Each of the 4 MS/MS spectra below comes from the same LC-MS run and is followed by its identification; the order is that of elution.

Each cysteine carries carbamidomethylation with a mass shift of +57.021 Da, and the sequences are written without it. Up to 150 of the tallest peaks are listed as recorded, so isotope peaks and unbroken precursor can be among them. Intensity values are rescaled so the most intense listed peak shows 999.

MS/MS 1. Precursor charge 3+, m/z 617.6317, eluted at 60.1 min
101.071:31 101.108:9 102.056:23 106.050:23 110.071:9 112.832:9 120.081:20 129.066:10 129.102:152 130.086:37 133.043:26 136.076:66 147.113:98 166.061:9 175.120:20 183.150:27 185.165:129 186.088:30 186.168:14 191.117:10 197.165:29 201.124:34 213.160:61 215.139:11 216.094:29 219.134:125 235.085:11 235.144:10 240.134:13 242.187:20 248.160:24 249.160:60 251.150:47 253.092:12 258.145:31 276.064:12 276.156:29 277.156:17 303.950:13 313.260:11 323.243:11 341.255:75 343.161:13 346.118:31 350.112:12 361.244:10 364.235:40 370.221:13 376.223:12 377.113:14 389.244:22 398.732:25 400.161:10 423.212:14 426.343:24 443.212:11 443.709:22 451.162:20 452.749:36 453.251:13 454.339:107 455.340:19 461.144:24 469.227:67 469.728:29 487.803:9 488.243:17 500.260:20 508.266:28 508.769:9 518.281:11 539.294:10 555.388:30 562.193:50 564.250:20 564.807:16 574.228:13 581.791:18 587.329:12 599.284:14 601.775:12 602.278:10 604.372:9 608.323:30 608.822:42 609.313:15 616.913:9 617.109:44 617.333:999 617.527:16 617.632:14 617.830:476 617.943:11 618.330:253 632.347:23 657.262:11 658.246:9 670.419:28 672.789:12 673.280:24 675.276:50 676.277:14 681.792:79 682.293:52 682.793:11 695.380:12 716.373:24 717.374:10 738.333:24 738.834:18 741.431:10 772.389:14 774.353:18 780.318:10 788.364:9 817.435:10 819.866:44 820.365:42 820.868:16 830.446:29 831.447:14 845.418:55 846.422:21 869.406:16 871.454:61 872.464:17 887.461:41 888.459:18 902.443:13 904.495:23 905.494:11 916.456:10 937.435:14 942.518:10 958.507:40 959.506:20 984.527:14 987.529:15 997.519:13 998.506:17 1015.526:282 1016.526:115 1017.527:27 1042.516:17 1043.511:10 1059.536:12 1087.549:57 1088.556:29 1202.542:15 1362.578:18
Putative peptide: IVYICCGEDHTAALTK (99%)
Assignments:
| m/z | ion |
|---|---|
| 101.11 | Imm-K |
| 102.06 | Imm-E |
| 110.07 | Imm-H |
| 129.10 | y1-H2O |
| 130.09 | y1-NH3 |
| 133.04 | Imm-C(cam) |
| 136.08 | Imm-Y |
| 147.11 | y1 |
| 185.17 | a2 |
| 186.17 | a2 M+1 |
| 213.16 | b2 |
| 248.16 | y2 |
| 361.24 | y3 |
| 376.22 | b3 |
| 601.78 | y11++ |
| 602.28 | y11++ M+1 |
| 604.37 | y6 |
| 617.63 | prec+++ |
| 672.79 | y12-H2O++ |
| 673.28 | y12-NH3++ |
| 681.79 | y12++ |
| 682.29 | y12++ M+1 |
| 682.79 | y12++ M+2 |
| 738.33 | y13++ |
| 738.83 | y13++ M+1 |
| 741.43 | y7 |
| 819.87 | y14++ |
| 820.37 | y14++ M+1 |
| 820.87 | y14++ M+2 |
| 869.41 | y15++ |
| 1042.52 | y10 |
| 1043.51 | y10 M+1 |
| 1202.54 | y11 |
| 1362.58 | y12 |
Likely interfering peptide: KIVITDCGQLS/2 at m/z 617.33, with y1 106.05, y2 219.13, b2 242.19, b3 341.26, b4 454.34, b5 555.39, y7 780.32, b7 830.45, b8 887.46, b9 1015.53

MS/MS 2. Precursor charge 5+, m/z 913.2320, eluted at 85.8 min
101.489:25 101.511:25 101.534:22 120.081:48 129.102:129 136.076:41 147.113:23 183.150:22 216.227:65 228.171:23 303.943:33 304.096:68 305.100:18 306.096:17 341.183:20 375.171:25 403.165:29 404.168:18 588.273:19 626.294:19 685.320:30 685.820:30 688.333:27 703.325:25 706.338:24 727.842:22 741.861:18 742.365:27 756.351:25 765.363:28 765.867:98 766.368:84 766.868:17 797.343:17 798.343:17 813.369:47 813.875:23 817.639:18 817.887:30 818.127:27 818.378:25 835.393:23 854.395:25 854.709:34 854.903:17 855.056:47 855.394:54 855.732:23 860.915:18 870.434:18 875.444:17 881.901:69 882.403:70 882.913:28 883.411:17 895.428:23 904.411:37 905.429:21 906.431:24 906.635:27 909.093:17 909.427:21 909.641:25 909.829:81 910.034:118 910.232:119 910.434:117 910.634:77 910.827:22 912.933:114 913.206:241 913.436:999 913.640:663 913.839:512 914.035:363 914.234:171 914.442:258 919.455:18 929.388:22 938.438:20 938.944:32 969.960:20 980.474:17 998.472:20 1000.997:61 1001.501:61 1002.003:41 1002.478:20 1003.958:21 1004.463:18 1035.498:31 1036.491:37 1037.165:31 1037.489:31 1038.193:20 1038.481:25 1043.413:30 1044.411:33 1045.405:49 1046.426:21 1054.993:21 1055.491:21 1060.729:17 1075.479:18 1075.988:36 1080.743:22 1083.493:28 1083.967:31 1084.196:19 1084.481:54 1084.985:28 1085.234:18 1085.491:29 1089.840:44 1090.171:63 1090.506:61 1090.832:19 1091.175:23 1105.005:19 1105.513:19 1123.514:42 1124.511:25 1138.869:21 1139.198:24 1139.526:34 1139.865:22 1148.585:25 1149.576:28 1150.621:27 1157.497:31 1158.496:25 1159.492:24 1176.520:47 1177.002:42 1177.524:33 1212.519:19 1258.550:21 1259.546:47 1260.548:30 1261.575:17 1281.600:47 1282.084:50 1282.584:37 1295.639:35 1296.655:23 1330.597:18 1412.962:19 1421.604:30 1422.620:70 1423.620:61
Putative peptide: KVVSCLSTCIFPDKTTYPIDETMIHNGPPHSSNFGYSYAK (90%)
Assignments:
| m/z | ion |
|---|---|
| 120.08 | Imm-F |
| 129.10 | y1-H2O |
| 136.08 | Imm-Y |
| 147.11 | y1 |
| 228.17 | b2 |
| 341.18 | int(PDK) |
| 375.17 | int(TCI) |
| 588.27 | y16+++ |
| 688.33 | y6 |
| 703.33 | y19+++ |
| 706.34 | int(PDKTTY) |
| 727.84 | y13++ |
| 756.35 | y14++ |
| 813.37 | y15++ |
| 813.88 | y15++ M+1 |
| 818.38 | y7-NH3 |
| 835.39 | y7 |
| 881.90 | y16++ |
| 882.40 | y16++ M+1 |
| 909.09 | y24+++ |
| 909.43 | y24+++ M+1 |
| 909.64 | prec-H2O^5 |
| 909.83 | prec-NH3^5 |
| 910.03 | prec-NH3^5 M+1 |
| 910.23 | prec-NH3^5 M+2 |
| 910.43 | prec-NH3^5 M+3 |
| 919.46 | b16++ |
| 938.44 | y17++ |
| 938.94 | y17++ M+1 |
| 1001.00 | b17++ |
| 1001.50 | b17++ M+1 |
| 1002.00 | b17++ M+2 |
| 1003.96 | y18++ |
| 1004.46 | y18++ M+1 |
| 1035.50 | b9 |
| 1036.49 | y9 |
| 1037.49 | y9 M+1 |
| 1089.84 | y29+++ |
| 1090.17 | y29+++ M+1 |
| 1090.51 | y29+++ M+2 |
| 1090.83 | y29+++ M+3 |
| 1123.51 | y10 |
| 1124.51 | y10 M+1 |
| 1138.87 | y30+++ |
| 1139.20 | y30+++ M+1 |
| 1139.53 | y30+++ M+2 |
| 1139.87 | y30+++ M+3 |
| 1148.59 | b10 |
| 1176.52 | y21++ |
| 1281.60 | y23++ |
| 1295.64 | b11 |
Likely interfering peptide: DMGVYTLDMTDENYR/2 at m/z 911.89, with b3 304.10, b4 403.17, y6 797.34, y8 1043.41

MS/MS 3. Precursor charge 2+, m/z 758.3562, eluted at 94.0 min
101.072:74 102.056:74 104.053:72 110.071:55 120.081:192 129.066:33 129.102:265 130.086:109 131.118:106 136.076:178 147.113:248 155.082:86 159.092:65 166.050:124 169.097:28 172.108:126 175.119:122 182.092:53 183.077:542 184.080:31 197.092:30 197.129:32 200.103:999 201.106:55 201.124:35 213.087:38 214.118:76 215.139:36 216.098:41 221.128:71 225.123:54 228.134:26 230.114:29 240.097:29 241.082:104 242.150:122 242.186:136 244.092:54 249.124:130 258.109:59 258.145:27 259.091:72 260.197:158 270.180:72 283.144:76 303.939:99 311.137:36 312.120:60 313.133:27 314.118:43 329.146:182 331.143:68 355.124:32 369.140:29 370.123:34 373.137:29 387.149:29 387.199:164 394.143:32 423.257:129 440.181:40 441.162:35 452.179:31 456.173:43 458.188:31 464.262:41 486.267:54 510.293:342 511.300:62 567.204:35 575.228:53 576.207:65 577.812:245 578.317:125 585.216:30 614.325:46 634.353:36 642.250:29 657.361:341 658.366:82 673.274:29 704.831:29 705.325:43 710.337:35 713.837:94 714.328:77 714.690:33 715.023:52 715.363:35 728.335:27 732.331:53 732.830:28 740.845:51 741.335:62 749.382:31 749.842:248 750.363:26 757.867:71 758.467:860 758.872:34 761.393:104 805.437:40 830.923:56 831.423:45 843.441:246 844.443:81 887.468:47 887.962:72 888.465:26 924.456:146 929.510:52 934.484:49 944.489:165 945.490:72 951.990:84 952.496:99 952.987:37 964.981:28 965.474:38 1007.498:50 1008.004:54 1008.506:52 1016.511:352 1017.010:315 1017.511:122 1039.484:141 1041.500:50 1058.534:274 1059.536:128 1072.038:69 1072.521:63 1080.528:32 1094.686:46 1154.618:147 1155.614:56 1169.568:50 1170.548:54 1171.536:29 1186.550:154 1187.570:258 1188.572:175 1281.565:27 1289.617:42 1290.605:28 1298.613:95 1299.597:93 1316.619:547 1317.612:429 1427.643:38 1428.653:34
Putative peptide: AQEENTWFSYLK (90%)
Assignments:
| m/z | ion |
|---|---|
| 101.07 | Imm-Q |
| 102.06 | Imm-E |
| 120.08 | Imm-F |
| 129.10 | y1-H2O |
| 130.09 | y1-NH3 |
| 136.08 | Imm-Y |
| 147.11 | y1 |
| 159.09 | Imm-W |
| 172.11 | a2 |
| 182.09 | b2-H2O |
| 183.08 | b2-NH3 |
| 184.08 | b2-NH3 M+1 |
| 200.10 | b2 |
| 201.11 | b2 M+1 |
| 216.10 | int(NT) |
| 230.11 | int(QE-CO) |
| 240.10 | int(QE-H2O) |
| 241.08 | int(EE-H2O) |
| 242.19 | y2-H2O |
| 244.09 | int(EN) |
| 258.11 | int(QE) |
| 259.09 | int(EE) |
| 260.20 | y2 |
| 311.14 | b3-H2O |
| 312.12 | b3-NH3 |
| 329.15 | b3 |
| 355.12 | int(EEN-H2O) |
| 369.14 | int(QEE-H2O) |
| 373.14 | int(EEN) |
| 387.15 | int(QEE) |
| 423.26 | y3 |
| 440.18 | b4-H2O |
| 441.16 | b4-NH3 |
| 458.19 | b4 |
| 510.29 | y4 |
| 511.30 | y4 M+1 |
| 657.36 | y5 |
| 658.37 | y5 M+1 |
| 673.27 | b6 |
| 713.84 | y11-H2O++ |
| 714.33 | y11-NH3++ |
| 749.84 | prec-NH3++ |
| 843.44 | y6 |
| 844.44 | y6 M+1 |
| 944.49 | y7 |
| 945.49 | y7 M+1 |
| 1041.50 | y8-NH3 |
| 1058.53 | y8 |
| 1059.54 | y8 M+1 |
| 1169.57 | y9-H2O |
| 1170.55 | y9-NH3 |
| 1187.57 | y9 |
| 1188.57 | y9 M+1 |
| 1298.61 | y10-H2O |
| 1299.60 | y10-NH3 |
| 1316.62 | y10 |
| 1317.61 | y10 M+1 |
| 1427.64 | y11-NH3 |
| 1428.65 | y11-NH3 M+1 |
Likely interfering peptide: QAMFDYFQVPDR/2 at m/z 758.85, with y1 175.12, b3 331.14, y3 387.20, y4 486.27, y5 614.33, y6 761.39, y7 924.46, y8 1039.48, y9 1186.55

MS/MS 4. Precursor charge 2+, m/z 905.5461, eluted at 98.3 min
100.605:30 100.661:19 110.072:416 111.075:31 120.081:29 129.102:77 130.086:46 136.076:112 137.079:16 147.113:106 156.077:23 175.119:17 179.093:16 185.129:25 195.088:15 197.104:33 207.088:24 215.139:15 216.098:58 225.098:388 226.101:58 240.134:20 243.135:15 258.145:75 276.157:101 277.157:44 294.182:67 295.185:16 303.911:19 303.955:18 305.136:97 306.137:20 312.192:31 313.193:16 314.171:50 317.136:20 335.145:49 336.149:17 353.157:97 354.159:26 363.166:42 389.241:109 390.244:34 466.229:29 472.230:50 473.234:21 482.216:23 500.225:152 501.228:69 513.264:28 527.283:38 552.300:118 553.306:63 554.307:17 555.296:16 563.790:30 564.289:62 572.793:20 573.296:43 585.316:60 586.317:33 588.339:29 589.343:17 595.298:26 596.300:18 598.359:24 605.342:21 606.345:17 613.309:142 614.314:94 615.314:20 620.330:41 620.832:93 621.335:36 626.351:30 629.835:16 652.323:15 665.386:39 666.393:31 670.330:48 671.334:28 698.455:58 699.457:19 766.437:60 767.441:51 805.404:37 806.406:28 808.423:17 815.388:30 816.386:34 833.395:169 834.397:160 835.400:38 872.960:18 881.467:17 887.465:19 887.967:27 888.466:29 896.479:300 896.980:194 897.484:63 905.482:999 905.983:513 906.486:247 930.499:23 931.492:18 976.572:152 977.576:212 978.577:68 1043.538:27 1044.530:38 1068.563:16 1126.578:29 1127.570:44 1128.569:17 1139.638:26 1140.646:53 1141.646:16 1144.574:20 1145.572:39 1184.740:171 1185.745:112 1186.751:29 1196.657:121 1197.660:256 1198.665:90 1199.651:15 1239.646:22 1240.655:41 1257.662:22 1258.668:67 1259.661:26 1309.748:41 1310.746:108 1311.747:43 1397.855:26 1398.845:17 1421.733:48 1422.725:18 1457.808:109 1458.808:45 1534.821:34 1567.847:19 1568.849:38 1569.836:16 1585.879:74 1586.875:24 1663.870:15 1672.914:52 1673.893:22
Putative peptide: IAEVGGVPYLLPLVNKK (90%)
Assignments:
| m/z | ion |
|---|---|
| 129.10 | y1-H2O |
| 130.09 | y1-NH3 |
| 136.08 | Imm-Y |
| 137.08 | Imm-Y M+1 |
| 147.11 | y1 |
| 185.13 | b2 |
| 314.17 | b3 |
| 527.28 | b6 |
| 598.36 | a7 |
| 626.35 | b7 |
| 698.46 | y6 |
| 699.46 | y6 M+1 |
| 1184.74 | y10 |
| 1185.75 | y10 M+1 |
| 1186.75 | y10 M+2 |
| 1397.86 | y13 |
Likely interfering peptide: HSQFIGYPITLYLEK/2 at m/z 904.98, with b2 225.10, y2 276.16, b3 353.16, y3 389.24, b4 500.23, y4 552.30, b5 613.31, y5 665.39, b6 670.33, y6 766.44, b7 833.40, y8 976.57, b9 1043.54, y9 1139.64, b10 1144.57, y10 1196.66, b11 1257.66, y11 1309.75

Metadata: Material from Mus musculus was analysed. Sample details: genotype: wild type; health: healthy. The protein sample was treated with trypsin for digestion. Mass spectrometer: Q Exactive HF-X. Fragmentation method: HCD.